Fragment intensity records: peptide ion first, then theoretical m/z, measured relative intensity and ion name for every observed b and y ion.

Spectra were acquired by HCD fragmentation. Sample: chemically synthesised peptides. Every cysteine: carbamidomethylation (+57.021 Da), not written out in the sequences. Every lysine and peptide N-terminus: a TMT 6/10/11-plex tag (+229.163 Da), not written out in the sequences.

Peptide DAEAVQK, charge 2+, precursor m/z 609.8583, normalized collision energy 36
345.20 999 b1+
376.28 609 y1+
416.23 190 b2+
504.33 629 y2+
545.28 500 b3+
603.40 270 y3+
616.31 689 b4+
674.44 669 y4+
715.38 699 b5+
803.48 190 y5+
843.44 519 b6+
874.52 759 y6+

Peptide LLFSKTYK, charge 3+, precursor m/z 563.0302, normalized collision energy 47
343.25 999 b1+
376.28 440 y1+
456.34 539 b2+
499.33 30 y4++
524.35 40 b5++
539.34 290 y2+
542.84 60 y5++
574.88 30 b6++
603.41 200 b3+
616.38 50 y6++
640.39 280 y3+
672.92 70 y7++
690.44 100 b4+
997.64 10 y4+
1084.68 20 y5+
1231.75 20 y6+

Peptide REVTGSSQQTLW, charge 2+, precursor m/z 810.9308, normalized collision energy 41
205.10 529 y1+
318.18 110 y2+
386.27 260 b1+
430.25 210 b6++
473.76 240 b7++
515.31 200 b2+
537.79 999 b8++
601.82 649 b9++
614.38 150 b3+
652.34 60 b10++
715.43 80 b4+
772.45 130 b5+
859.48 210 b6+
946.52 579 b7+
1074.57 829 b8+
1202.63 190 b9+

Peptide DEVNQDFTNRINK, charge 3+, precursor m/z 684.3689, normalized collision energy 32
345.20 100 b1+
376.28 70 y1+
380.26 20 y4++
437.28 30 y5++
474.24 100 b2+
487.80 20 y6++
490.32 120 y2+
561.34 999 y7++
573.31 70 b3+
603.40 100 y3+
618.85 20 y8++
682.88 20 y9++
687.35 40 b4+
724.85 50 b10++
739.90 40 y10++
789.43 60 y11++
815.41 20 b5+
838.42 10 b12++
853.95 60 y12++
930.44 230 b6+
1077.51 10 b7+

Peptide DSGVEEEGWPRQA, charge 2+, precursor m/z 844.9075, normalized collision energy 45
218.11 240 y2+
345.20 999 b1+
374.21 70 y3+
432.23 360 b2+
471.27 450 y4+
489.25 779 b3+
588.32 529 b4+
657.35 60 y5+
714.37 360 y6+
717.36 539 b5+
843.41 100 y7+
846.40 350 b6+
972.45 70 y8+
975.45 210 b7+
1032.47 250 b8+
1101.50 30 y9+
1200.56 20 y10+
1257.59 20 y11+
1344.62 110 y12+

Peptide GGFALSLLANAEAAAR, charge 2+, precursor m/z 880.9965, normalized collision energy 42
175.12 899 y1+
246.16 120 y2+
287.19 270 b1+
317.19 130 y3+
344.21 470 b2+
388.23 759 y4+
491.28 829 b3+
517.27 120 y5+
562.32 999 b4+
588.31 180 y6+
675.40 569 b5+
702.35 120 y7+
762.43 809 b6+
773.39 220 y8+
875.52 559 b7+
886.47 190 y9+
988.60 260 b8+
999.56 140 y10+
1059.64 130 b9+
1086.59 320 y11+
1173.68 70 b10+
1199.67 170 y12+
1244.72 30 b11+
1270.71 140 y13+
1373.76 30 b12+
1417.78 50 y14+
1444.80 10 b13+
1474.80 60 y15+
1586.87 60 b15+

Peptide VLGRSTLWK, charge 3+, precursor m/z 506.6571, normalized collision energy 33
281.68 80 y2++
328.23 380 b4++
329.24 260 b1+
371.74 60 b5++
376.28 679 y1+
422.27 80 b6++
442.32 120 b2+
478.81 80 b7++
499.34 80 b3+
538.82 20 y7++
562.36 999 y2+
571.85 100 b8++
595.37 220 y8++
675.44 200 y3+
776.49 80 y4+
863.52 120 y5+